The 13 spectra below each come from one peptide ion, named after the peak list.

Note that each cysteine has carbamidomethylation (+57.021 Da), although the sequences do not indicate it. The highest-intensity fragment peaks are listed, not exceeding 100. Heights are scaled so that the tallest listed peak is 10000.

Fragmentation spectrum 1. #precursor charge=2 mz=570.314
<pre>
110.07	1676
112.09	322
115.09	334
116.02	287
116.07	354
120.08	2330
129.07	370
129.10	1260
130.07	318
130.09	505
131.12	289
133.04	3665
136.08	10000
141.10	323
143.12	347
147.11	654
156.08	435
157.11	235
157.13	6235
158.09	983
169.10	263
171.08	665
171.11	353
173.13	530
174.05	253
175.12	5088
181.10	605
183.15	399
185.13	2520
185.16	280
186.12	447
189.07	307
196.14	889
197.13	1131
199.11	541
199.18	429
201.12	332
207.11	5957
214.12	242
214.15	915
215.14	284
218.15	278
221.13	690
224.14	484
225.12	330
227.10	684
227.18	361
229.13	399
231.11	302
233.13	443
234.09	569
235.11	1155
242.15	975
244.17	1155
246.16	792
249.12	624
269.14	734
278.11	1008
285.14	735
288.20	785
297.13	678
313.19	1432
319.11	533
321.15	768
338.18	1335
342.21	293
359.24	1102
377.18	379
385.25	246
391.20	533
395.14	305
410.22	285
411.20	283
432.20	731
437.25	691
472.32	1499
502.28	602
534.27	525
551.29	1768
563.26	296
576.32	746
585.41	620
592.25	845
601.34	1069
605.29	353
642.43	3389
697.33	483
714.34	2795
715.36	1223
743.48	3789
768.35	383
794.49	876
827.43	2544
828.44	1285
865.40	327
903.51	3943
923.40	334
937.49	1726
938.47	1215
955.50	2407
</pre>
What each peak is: immonium R-NH3 (112.09) | immonium Y (136.08) | y1-H2O (157.11) | a2 (157.13) | y1-NH3 (158.09) | y1 (175.12) | b2 (185.13) | b3 (313.19) | y2-NH3 (321.15) | y2 (338.18) | int(YNV) (377.18) | int(LYN) (391.20) | y3 (437.25) | y4-NH3 (534.27) | y4 (551.29) | y5-NH3 (697.33) | y7-NH3 (938.47) | y7 (955.50)
Candidate: ALQLYNVYR (confident)
Chemical formula: C53H82N14O14; Calculated monoisotopic mass: 1138.6135 Da; Residues the ladder does not order: A1-L2, L4-Y5

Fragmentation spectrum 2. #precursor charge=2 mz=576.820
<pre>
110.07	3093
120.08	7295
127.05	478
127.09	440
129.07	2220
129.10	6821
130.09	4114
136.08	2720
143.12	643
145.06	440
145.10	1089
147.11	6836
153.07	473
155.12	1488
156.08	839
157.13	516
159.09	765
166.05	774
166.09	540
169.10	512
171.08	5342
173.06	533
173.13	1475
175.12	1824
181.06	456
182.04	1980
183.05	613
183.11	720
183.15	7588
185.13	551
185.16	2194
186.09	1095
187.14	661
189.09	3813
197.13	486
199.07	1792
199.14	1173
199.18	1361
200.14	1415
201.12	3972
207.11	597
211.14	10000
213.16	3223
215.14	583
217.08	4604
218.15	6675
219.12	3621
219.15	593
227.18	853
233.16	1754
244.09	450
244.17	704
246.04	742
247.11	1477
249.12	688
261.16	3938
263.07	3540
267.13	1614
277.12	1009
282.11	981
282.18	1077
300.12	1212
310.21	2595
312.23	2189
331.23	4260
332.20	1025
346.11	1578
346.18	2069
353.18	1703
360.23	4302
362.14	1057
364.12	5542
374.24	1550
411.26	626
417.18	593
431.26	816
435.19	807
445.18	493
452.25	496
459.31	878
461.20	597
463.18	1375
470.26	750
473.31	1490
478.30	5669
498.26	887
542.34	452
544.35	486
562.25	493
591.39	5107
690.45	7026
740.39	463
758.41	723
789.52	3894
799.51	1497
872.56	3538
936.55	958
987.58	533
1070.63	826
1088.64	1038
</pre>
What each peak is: immonium F (120.08) | y1-H2O (129.10) | y1-NH3 (130.09) | y1 (147.11) | a2 (189.09) | b2-H2O (199.07) | y2-H2O (200.14) | y2-NH3 (201.12) | b2 (217.08) | y2 (218.15) | b3-CH4SO (300.12) | int(VVI) (312.23) | y3 (331.23) | int(FLA) (332.20) | b3-H2O (346.11) | int(M[Oxidation]VV) (346.18) | int(VIF) (360.23) | int(DM[Oxidation]V) (362.14) | b3 (364.12) | int(IFL) (374.24) | a4 (435.19) | b4-H2O (445.18) | int(DM[Oxidation]VV) (461.20) | b4 (463.18) | int(VIFL) (473.31) | y4 (478.30) | b5-CH4SO (498.26) | b5 (562.25) | y5 (591.39) | y6 (690.45) | b7-CH4SO (758.41) | y7 (789.52) | y8-CH4SO (872.56) | y8 (936.55) | y9-CH4SO (987.58)
Candidate: TDM[Oxidation]VVIFLAK (confident)
Chemical formula: C53H89N11O15S; Calculated monoisotopic mass: 1151.6260 Da; Residues the ladder does not order: T1-D2

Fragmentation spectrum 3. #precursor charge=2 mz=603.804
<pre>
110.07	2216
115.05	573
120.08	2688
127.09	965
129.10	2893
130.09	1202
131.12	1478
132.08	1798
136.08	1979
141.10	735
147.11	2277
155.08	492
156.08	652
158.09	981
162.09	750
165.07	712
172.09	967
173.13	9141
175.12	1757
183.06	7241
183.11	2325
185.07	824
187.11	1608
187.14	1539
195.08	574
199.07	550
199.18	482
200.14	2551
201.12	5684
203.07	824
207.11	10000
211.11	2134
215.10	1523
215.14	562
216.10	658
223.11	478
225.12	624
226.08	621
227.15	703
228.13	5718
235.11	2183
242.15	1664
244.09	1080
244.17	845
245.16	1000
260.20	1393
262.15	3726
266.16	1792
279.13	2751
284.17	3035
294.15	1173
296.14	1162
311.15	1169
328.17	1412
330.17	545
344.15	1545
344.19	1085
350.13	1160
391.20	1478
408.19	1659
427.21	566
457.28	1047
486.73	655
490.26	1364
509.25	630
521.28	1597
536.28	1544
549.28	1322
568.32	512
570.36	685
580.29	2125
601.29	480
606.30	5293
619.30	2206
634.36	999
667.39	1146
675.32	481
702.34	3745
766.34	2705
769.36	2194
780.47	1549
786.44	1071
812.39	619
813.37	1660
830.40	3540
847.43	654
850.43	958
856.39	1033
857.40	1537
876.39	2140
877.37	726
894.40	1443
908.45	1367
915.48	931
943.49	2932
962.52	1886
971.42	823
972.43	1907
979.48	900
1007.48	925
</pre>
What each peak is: y1-H2O (129.10) | y1-NH3 (130.09) | y1 (147.11) | a2 (200.14) | b2-NH3 (211.11) | b2 (228.13) | y2 (294.15) | y3-CH4SO (344.19) | y3 (408.19) | y4-CH4SO (457.28) | y4 (521.28) | y5-CH4SO (570.36) | y5 (634.36) | y7-CH4SO (786.44) | y7 (850.43) | y8-CH4SO (915.48) | y8 (979.48)
Candidate: INESEILNM[Oxidation]K (fairly confident)
Chemical formula: C50H87N13O19S; Calculated monoisotopic mass: 1205.5962 Da; Residues the ladder does not order: I1-N2, S4-E5

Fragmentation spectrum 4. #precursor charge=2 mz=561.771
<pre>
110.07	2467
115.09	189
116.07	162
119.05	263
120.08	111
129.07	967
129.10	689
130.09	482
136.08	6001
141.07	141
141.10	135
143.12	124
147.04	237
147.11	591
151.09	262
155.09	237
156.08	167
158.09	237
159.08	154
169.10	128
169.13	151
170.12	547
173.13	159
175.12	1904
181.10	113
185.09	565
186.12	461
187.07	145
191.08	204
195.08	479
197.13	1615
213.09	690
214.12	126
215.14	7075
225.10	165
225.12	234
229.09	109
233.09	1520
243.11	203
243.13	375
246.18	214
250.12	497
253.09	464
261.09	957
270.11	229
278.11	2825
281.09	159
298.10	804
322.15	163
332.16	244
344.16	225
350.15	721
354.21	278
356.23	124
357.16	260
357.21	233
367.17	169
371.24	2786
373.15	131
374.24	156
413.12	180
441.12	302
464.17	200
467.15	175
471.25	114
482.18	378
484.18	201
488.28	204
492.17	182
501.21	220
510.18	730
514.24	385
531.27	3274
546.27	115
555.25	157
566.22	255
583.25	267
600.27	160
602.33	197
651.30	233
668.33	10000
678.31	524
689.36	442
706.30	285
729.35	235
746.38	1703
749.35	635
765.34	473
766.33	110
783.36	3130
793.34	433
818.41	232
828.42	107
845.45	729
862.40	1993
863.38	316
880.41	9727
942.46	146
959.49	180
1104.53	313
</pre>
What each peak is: immonium H (110.07) | y1-NH3 (158.09) | int(PV-CO) (169.13) | y1 (175.12) | int(PD-CO) (185.09) | int(PV) (197.13) | int(PD) (213.09) | a2 (215.14) | int(DH-CO) (225.10) | b2-H2O (225.12) | b2 (243.13) | int(DH) (253.09) | int(HC) (298.10) | int(PDH) (350.15) | y3-NH3 (354.21) | y3 (371.24) | int(DHC) (413.12) | int(PDHC) (510.18) | y4-NH3 (514.24) | y4 (531.27) | y5-NH3 (651.30) | y5 (668.33) | int(PDHCPV) (706.30) | y6-H2O (765.34) | y6-NH3 (766.33) | y6 (783.36) | y7-H2O (862.40) | y7-NH3 (863.38) | y7 (880.41)
Candidate: EIPDHCPVR (confident)
Chemical formula: C47H75N15O15S; Calculated monoisotopic mass: 1121.5288 Da; Residues the ladder does not order: E1-I2, P7-V8

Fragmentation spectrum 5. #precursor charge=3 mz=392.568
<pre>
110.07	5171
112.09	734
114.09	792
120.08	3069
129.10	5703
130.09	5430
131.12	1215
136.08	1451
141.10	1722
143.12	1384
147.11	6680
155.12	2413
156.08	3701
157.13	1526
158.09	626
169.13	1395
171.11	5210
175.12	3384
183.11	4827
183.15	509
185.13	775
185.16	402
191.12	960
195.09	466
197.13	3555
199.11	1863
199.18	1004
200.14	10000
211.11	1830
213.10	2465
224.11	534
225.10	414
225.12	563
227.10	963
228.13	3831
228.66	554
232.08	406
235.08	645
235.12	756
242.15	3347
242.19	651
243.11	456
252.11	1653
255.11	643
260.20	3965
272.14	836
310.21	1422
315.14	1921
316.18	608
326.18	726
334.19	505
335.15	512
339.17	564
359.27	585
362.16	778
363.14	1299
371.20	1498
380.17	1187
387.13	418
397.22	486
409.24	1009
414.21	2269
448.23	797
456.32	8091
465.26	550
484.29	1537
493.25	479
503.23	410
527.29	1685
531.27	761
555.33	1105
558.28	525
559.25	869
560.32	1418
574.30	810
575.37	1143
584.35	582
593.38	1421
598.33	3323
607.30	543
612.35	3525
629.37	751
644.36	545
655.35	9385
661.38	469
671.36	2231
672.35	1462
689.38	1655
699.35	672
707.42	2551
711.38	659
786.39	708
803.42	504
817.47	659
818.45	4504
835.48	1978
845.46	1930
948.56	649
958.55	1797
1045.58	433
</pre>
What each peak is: immonium H (110.07) | y1-H2O (129.10) | y1-NH3 (130.09) | y1 (147.11) | a2 (200.14) | b2-NH3 (211.11) | b2 (228.13) | y4^2 (228.66) | y2-H2O (242.19) | y2 (260.20) | int(PVI) (310.21) | int(HPV) (334.19) | y3 (359.27) | int(QNH) (380.17) | int(NHPV) (448.23) | y4 (456.32) | int(IQNH) (493.25) | y5 (593.38) | y6 (707.42) | y7-NH3 (818.45) | y7 (835.48) | y8 (948.56) | y9-NH3 (1045.58)
Candidate: INIQNHPVIK (confident)
Chemical formula: C53H90N16O14; Calculated monoisotopic mass: 1174.6822 Da; Residues the ladder does not order: I1-N2

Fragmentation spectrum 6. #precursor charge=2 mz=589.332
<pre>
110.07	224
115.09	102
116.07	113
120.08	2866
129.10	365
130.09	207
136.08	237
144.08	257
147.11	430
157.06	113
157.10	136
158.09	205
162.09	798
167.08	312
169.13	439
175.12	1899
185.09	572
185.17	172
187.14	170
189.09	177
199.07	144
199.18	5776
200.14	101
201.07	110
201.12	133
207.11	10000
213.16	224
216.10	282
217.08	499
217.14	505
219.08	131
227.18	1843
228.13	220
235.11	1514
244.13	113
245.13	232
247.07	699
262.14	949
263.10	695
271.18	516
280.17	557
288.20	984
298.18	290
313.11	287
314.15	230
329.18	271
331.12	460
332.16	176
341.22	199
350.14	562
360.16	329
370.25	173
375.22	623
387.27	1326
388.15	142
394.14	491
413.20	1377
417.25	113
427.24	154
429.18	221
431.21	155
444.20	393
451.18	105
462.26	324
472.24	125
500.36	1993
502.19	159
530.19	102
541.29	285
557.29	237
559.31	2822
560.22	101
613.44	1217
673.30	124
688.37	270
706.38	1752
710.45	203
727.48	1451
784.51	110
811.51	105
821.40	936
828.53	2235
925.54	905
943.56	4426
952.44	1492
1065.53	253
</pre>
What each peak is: immonium F (120.08) | y1-NH3 (158.09) | y1 (175.12) | int(LV-CO) (185.17) | int(DT-CO) (189.09) | int(DT-H2O) (199.07) | int(LL-CO) (199.18) | int(NL-CO) (200.14) | a2 (207.11) | int(LV) (213.16) | int(TN) (216.10) | int(DT) (217.08) | int(LL) (227.18) | int(NL) (228.13) | b2 (235.11) | int(FD) (263.10) | y2-NH3 (271.18) | y2 (288.20) | int(DTN-H2O) (313.11) | int(TNL) (329.18) | int(DTN) (331.12) | int(NLL) (341.22) | b3 (350.14) | y3-NH3 (370.25) | y3 (387.27) | b4 (451.18) | y4 (500.36) | y5 (613.44) | y6-NH3 (710.45) | y6 (727.48) | y7-NH3 (811.51) | y7 (828.53) | y8-H2O (925.54) | y8 (943.56)
Candidate: SFDTNLLVLR (confident)
Chemical formula: C53H88N14O16; Calculated monoisotopic mass: 1176.6503 Da; Residues the ladder does not order: S1-F2

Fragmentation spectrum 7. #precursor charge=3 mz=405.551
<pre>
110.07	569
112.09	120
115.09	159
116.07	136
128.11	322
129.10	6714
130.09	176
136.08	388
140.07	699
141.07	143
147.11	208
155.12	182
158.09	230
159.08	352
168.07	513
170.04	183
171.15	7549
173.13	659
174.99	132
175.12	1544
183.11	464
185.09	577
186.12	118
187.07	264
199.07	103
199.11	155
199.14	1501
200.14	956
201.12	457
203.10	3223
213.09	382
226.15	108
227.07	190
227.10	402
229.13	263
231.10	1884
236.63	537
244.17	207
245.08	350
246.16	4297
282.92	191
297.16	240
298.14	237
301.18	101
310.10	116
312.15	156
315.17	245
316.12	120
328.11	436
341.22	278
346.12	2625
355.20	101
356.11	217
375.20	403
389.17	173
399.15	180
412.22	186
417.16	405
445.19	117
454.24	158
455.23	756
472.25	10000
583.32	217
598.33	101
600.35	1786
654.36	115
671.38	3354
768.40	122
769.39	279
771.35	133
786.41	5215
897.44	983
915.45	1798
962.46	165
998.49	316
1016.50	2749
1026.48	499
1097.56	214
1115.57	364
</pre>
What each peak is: immonium R-NH3 (112.09) | y1-NH3 (158.09) | int(DA-CO) (159.08) | a2 (171.15) | int(VT-CO) (173.13) | y1 (175.12) | int(VT-H2O) (183.11) | int(DA) (187.07) | int(PE-CO) (199.11) | b2 (199.14) | int(AK) (200.14) | int(VT) (201.12) | int(TE-CO) (203.10) | int(TE-H2O) (213.09) | int(KP) (226.15) | int(ED-H2O) (227.07) | int(PE) (227.10) | y2-NH3 (229.13) | int(TE) (231.10) | y4^2 (236.63) | int(ED) (245.08) | y2 (246.16) | int(PEA) (298.14) | int(DAK) (315.17) | int(EDA) (316.12) | int(TED-H2O) (328.11) | int(TED) (346.12) | int(KPE) (355.20) | y3 (375.20) | int(DAKP) (412.22) | int(TEDA) (417.16) | int(VTED) (445.19) | y4-H2O (454.24) | y4-NH3 (455.23) | y4 (472.25) | y5-NH3 (583.32) | y5 (600.35) | y6-NH3 (654.36) | y6 (671.38) | y7-H2O (768.40) | y7-NH3 (769.39) | y7 (786.41) | y8-H2O (897.44) | y8 (915.45) | y9-H2O (998.49) | y9 (1016.50) | y10-H2O (1097.56) | y10 (1115.57)
Candidate: VVTEDAKPEAR (confident)
Chemical formula: C51H87N15O19; Calculated monoisotopic mass: 1213.6303 Da; Residues the ladder does not order: none

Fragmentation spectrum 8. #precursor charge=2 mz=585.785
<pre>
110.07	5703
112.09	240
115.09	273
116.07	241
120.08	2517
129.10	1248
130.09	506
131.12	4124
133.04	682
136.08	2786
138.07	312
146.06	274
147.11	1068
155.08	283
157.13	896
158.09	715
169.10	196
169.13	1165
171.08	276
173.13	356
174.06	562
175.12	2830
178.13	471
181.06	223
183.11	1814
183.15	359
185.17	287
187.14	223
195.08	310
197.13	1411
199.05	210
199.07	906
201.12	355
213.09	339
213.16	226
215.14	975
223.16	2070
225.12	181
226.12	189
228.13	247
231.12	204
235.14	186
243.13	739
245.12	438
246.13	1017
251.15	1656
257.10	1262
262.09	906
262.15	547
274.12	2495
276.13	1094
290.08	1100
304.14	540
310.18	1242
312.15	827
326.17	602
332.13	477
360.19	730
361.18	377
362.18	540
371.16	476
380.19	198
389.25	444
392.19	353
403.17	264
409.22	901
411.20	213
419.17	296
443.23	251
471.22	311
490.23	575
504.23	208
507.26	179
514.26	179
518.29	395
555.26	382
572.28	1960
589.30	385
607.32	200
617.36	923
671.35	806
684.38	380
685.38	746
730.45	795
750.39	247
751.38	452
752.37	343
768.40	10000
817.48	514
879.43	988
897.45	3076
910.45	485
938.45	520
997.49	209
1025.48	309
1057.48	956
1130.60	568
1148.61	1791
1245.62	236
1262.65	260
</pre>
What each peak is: immonium R-NH3 (112.09) | immonium F (120.08) | immonium C(cam) (133.04) | immonium Y (136.08) | y1-NH3 (158.09) | y1 (175.12) | y2-NH3 (245.12) | a2 (246.13) | y2 (262.15) | b2 (274.12) | int(EPV) (326.17) | int(PVY) (360.19) | y3-NH3 (392.19) | b3 (403.17) | y3 (409.22) | int(PVYF) (507.26) | y4-NH3 (555.26) | y4 (572.28) | y5 (671.35) | y6-H2O (750.39) | y6-NH3 (751.38) | y6 (768.40) | y7-H2O (879.43) | y7 (897.45) | y8 (1057.48)
Candidate: LCEPVYFSR (confident)
Chemical formula: C53H79N13O15S; Calculated monoisotopic mass: 1169.5539 Da; Residues the ladder does not order: none

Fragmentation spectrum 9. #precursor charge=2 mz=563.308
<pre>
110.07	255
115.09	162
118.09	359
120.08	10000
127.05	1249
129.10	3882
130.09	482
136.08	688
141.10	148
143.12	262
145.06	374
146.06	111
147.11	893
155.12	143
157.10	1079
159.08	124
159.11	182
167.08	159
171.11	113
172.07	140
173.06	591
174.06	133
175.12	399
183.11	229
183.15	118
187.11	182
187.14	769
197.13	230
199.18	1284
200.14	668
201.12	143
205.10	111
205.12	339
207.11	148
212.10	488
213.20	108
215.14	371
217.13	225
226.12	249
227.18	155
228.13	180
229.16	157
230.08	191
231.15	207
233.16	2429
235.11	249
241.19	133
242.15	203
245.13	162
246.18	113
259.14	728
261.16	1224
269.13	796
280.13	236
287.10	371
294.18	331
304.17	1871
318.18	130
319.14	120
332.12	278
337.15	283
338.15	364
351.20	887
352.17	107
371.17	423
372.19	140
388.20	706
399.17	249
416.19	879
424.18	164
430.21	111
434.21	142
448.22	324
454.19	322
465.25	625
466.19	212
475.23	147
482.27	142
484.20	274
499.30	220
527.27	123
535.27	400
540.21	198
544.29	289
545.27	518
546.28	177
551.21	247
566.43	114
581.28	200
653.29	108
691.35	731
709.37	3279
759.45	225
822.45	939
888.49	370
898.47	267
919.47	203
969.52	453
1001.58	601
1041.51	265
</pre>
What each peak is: immonium F (120.08) | a2 (129.10) | y1-NH3 (130.09) | y1 (147.11) | b2 (157.10) | int(NG) (172.07) | int(GF) (205.10) | int(PN) (212.10) | int(FP-CO) (217.13) | int(FL-CO) (233.16) | int(FP) (245.13) | int(FL) (261.16) | int(PNG) (269.13) | y2 (294.18) | b3 (304.17) | int(NGF) (319.14) | y3 (351.20) | int(FPNG) (416.19) | y4-NH3 (448.22) | y4 (465.25) | y5-NH3 (545.27) | y6 (709.37) | y7 (822.45) | y8 (969.52)
Candidate: GVFLFPNGFK (confident)
Chemical formula: C57H80N12O12; Calculated monoisotopic mass: 1124.6019 Da; Residues the ladder does not order: G1-V2, F5-P6

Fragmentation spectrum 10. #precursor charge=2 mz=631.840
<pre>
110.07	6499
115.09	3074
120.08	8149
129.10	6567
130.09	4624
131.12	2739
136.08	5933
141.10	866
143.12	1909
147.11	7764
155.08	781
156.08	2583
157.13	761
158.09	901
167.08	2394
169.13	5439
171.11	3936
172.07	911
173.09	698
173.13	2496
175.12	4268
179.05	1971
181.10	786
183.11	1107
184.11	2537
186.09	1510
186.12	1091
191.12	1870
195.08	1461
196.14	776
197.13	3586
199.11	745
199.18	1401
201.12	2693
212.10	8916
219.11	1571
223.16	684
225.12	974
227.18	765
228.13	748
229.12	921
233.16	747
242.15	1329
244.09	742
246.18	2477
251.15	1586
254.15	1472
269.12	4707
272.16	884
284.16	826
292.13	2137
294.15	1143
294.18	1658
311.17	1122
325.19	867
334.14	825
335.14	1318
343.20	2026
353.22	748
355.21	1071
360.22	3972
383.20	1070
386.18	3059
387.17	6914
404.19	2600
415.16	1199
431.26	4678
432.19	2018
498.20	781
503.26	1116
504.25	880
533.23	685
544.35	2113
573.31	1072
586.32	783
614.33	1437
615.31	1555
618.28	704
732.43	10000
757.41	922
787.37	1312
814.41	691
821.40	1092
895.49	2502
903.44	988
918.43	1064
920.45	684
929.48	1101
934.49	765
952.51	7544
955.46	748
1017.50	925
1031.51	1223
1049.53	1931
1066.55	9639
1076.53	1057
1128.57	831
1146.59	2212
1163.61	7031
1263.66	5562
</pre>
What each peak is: y1-H2O (129.10) | y1-NH3 (130.09) | immonium Y (136.08) | y1 (147.11) | a2 (169.13) | b2 (197.13) | y2 (246.18) | int(SLA-H2O) (254.15) | int(PNG) (269.12) | int(SLA) (272.16) | b3-NH3 (294.15) | b3 (311.17) | int(NGY) (335.14) | y3-NH3 (343.20) | y3 (360.22) | y4 (431.26) | int(PNGY) (432.19) | int(PNGYT) (533.23) | y5 (544.35) | y11-H2O^2 (573.31) | y7 (732.43) | b8-H2O (814.41) | y8 (895.49) | y9 (952.51) | b10 (1017.50) | y10-NH3 (1049.53) | y10 (1066.55) | y11-NH3 (1146.59) | y11 (1163.61)
Candidate: VPNGYTSLANVK (confident)
Chemical formula: C56H91N15O18; Calculated monoisotopic mass: 1261.6667 Da; Residues the ladder does not order: T6-S7

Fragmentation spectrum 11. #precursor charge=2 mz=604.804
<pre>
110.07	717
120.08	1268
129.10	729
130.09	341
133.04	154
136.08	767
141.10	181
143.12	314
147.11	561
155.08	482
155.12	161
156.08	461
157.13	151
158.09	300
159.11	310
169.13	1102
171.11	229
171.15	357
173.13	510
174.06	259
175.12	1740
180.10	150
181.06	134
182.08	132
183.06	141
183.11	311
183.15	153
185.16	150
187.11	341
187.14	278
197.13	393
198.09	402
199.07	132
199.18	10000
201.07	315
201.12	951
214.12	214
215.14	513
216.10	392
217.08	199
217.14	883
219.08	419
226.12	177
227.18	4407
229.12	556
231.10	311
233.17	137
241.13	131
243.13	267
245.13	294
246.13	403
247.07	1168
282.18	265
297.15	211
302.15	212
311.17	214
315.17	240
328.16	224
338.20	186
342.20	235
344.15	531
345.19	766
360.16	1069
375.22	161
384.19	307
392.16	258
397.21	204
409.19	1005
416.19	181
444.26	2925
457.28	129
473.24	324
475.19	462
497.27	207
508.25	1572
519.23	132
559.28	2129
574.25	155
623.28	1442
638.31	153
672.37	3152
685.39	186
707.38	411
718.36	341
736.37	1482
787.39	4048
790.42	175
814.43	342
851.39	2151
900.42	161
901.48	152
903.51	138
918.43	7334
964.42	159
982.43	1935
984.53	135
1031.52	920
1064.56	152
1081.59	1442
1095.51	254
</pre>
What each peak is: y1-NH3 (158.09) | y1 (175.12) | a2 (199.18) | b2 (227.18) | int(DLD) (344.15) | y3-CH4SO (345.19) | int(LMD) (360.16) | y3-NH3 (392.16) | y3 (409.19) | y4-CH4SO (444.26) | int(MDLD) (475.19) | y4 (508.25) | y5-CH4SO (559.28) | y5 (623.28) | y6-CH4SO (672.37) | y6-H2O (718.36) | y6 (736.37) | y7-CH4SO (787.39) | y7 (851.39) | y8-CH4SO (918.43) | y8-H2O (964.42) | y8 (982.43) | y9-CH4SO (1031.52) | y9 (1095.51)
Candidate: LLMDLDVSM[Oxidation]R (confident)
Chemical formula: C50H89N13O17S2; Calculated monoisotopic mass: 1207.5941 Da; Residues the ladder does not order: S8-M9

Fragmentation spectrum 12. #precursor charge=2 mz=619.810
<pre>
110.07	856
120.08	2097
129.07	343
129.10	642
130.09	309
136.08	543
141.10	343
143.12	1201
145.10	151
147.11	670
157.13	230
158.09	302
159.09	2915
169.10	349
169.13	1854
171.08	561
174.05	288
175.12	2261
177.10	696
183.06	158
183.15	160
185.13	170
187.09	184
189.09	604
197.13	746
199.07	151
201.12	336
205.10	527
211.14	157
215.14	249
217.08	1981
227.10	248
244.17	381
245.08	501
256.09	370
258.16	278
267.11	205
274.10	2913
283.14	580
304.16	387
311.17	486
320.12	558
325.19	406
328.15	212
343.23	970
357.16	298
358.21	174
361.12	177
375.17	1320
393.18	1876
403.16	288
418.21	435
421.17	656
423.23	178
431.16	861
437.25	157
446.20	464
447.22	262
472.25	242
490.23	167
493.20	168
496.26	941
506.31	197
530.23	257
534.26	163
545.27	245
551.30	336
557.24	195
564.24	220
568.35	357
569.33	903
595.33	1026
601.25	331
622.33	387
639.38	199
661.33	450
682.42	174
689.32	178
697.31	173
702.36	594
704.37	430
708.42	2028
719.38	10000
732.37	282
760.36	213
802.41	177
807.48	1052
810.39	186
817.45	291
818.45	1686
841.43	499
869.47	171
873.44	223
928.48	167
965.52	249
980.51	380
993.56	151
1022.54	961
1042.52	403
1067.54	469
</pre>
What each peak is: immonium F (120.08) | immonium Y (136.08) | int(PA-CO) (141.10) | y1-NH3 (158.09) | int(PA) (169.10) | int(VP-CO) (169.13) | y1 (175.12) | int(GF-CO) (177.10) | a2 (189.09) | int(VP) (197.13) | b2-H2O (199.07) | int(GF) (205.10) | b2 (217.08) | b3-H2O (256.09) | b3 (274.10) | int(PAN) (283.14) | int(GFV) (304.16) | int(DGF) (320.12) | a4 (393.18) | b4-H2O (403.16) | b4 (421.17) | y3 (437.25) | int(PANY) (446.20) | y4-NH3 (534.26) | int(PANYV) (545.27) | y5 (622.33) | y6-NH3 (702.36) | y6 (719.38) | y7 (818.45) | y8 (965.52) | y9 (1022.54)
Candidate: TDGFVPANYVR (confident)
Chemical formula: C56H83N15O17; Calculated monoisotopic mass: 1237.6091 Da; Residues the ladder does not order: T1-D2, A7-N8, Y9-V10

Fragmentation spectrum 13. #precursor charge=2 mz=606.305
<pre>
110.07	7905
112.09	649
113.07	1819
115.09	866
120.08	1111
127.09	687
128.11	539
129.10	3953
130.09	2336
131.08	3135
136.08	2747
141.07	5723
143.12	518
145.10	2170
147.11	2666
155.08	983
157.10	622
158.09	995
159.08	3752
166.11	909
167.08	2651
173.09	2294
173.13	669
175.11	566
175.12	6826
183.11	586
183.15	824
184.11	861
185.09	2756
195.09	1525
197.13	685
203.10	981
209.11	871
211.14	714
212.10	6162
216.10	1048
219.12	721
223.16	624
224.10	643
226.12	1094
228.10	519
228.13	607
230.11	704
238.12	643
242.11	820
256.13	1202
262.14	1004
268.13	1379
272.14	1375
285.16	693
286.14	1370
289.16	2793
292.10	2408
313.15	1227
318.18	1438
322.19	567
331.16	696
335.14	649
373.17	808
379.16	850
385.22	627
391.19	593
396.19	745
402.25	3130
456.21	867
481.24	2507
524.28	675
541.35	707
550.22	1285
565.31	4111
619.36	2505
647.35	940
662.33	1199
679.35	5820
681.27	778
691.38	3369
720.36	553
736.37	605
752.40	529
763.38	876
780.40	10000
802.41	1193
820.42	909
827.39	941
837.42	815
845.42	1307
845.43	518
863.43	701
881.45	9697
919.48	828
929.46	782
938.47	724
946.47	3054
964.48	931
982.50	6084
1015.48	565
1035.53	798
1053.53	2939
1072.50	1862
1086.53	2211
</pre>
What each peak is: immonium R-NH3 (112.09) | a2 (131.08) | immonium Y (136.08) | b2-H2O (141.07) | int(TA-CO) (145.10) | int(TA-H2O) (155.08) | y1-NH3 (158.09) | b2 (159.08) | int(TA) (173.09) | int(TT-CO) (175.11) | y1 (175.12) | int(TT-H2O) (185.09) | int(TT) (203.10) | b3-H2O (212.10) | int(TN) (216.10) | int(LN) (228.13) | b3 (230.11) | y2-NH3 (272.14) | y2 (289.16) | b4-H2O (313.15) | b4 (331.16) | int(TNY) (379.16) | y3-NH3 (385.22) | y3 (402.25) | y4 (565.31) | y5-NH3 (662.33) | y5 (679.35) | y6-NH3 (763.38) | y6 (780.40) | y7-H2O (863.43) | y7 (881.45) | y8-H2O (964.48) | y8 (982.50) | y9-H2O (1035.53) | y9 (1053.53)
Candidate: GTATTTNYLNR (confident)
Chemical formula: C50H82N16O19; Calculated monoisotopic mass: 1210.5942 Da; Residues the ladder does not order: G1-T2

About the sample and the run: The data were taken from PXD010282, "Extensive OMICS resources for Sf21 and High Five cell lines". Organisms in this study: Spodoptera frugiperda and Trichoplusia ni. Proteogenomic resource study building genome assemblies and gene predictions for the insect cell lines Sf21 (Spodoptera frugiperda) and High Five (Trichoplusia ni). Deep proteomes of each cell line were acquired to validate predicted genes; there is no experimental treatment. Proteolysis was carried out with trypsin. Fragment m/z values are singly charged equivalents where a charge could be assigned, and as recorded otherwise.